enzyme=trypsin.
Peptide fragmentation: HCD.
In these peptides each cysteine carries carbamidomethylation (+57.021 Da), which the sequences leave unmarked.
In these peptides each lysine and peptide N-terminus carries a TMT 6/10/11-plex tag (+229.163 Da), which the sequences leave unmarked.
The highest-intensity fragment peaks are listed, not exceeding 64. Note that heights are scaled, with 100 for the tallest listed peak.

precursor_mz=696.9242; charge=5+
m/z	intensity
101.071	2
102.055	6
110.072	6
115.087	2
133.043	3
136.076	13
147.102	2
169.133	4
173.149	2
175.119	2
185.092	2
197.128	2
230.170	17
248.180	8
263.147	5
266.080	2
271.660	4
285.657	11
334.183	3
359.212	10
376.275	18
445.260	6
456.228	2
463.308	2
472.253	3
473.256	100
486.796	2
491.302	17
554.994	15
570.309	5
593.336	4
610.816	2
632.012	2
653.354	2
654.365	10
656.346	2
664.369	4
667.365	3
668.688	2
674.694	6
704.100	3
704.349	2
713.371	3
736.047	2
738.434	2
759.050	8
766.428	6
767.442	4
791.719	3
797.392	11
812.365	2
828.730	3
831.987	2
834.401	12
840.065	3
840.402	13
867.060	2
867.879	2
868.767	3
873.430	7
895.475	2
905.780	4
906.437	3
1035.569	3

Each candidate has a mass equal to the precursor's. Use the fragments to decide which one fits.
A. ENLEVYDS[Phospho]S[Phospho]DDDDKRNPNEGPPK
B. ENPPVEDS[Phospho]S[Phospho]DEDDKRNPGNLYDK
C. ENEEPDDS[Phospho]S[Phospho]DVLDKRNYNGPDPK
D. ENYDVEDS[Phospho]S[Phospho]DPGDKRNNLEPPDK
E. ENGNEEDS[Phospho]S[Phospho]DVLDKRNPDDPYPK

Option: B; peptide: ENPPVEDS[Phospho]S[Phospho]DEDDKRNPGNLYDK.

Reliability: 99%
Assigned peaks: 473.256 b2 | 376.275 y1 | 491.302 y2 | 230.170 whole tag | 554.994 y10(3+) | 136.076 Imm-Y | 359.212 b1 | 654.365 y3 | 674.694 y13(3+) | 102.055 Imm-E | 766.428 b5 | 445.260 a2 | 570.309 b3 | 593.336 y11(3+) | 169.133 int. PV-CO | 767.442 y4 | 667.365 b4 | 1035.569 y7 | 831.987 y10(2+) | 895.475 b6 | 197.128 int. PV | 738.434 a5 | 456.228 b2-NH3 | 653.354 y9(2+)